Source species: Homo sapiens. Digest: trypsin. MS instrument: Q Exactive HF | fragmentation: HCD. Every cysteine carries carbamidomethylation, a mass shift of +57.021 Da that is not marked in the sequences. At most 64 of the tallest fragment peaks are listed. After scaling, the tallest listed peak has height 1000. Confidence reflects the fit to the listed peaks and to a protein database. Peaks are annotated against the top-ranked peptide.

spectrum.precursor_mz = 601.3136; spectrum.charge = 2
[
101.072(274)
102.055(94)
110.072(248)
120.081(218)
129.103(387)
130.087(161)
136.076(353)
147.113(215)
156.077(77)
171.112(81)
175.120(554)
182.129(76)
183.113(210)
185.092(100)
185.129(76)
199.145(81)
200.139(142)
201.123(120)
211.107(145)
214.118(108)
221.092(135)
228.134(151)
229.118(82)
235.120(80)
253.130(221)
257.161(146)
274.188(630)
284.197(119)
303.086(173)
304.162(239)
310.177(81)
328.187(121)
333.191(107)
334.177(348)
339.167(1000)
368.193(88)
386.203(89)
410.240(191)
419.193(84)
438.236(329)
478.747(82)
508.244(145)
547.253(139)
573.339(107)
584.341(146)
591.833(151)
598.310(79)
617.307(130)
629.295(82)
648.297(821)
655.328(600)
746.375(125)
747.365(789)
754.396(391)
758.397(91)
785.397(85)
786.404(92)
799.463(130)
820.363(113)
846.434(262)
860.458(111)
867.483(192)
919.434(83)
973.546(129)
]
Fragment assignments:
  175.120 y1
  304.162 y2
  419.193 y3
  547.253 y4
  648.297 y5
  747.365 y6
  846.434 y7
  228.134 b2
  478.747 y8-H2O^2
  211.107 b2-NH3
  339.167 b3-NH3
  438.236 b4-NH3
  101.072 a1
  200.139 a2
  102.055 immonium E
Rank 1: QVQVVTQDER
How sure: 99%
Competing matches: -
Modified residues: none; Calculated mass: 1200.6099 Da; Cleavages seen: 8 of 9; Taxon: Homo sapiens; Termini: one end was not made by the enzyme; Order not fixed by the main ion series: Q1-V2